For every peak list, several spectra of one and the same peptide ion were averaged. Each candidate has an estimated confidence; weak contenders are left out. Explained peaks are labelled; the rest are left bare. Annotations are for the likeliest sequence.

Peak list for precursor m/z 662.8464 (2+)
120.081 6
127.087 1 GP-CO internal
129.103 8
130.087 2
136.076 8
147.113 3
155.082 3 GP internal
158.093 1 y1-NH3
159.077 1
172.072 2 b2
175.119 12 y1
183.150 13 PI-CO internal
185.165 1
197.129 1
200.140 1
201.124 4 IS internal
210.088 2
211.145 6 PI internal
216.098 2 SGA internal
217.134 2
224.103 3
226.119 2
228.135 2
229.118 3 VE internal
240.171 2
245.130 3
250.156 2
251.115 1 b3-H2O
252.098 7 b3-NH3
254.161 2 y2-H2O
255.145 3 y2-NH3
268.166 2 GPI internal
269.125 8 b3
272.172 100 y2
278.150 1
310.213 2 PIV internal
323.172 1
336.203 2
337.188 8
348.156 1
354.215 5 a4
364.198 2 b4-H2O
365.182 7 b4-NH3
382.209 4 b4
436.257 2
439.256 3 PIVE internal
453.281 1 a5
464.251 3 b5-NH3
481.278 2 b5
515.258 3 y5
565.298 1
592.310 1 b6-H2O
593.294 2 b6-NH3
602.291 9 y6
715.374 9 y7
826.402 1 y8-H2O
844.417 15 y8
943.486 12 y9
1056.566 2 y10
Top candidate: NGPIVEISGADPR [near certain, 99%]
Molecular formula: C56H93N17O20
Explained intensity: 79%
Bonds covered: 9 of 12
Protein: Endolytic peptidoglycan transglycosylase RlpA (rlpA, P10100)
Protein positions: 37-49
Taxon: Escherichia coli
Order taken from the database: N1-G2, G9-D11

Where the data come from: Source organism: Escherichia coli. MS/MS fragmentation: HCD.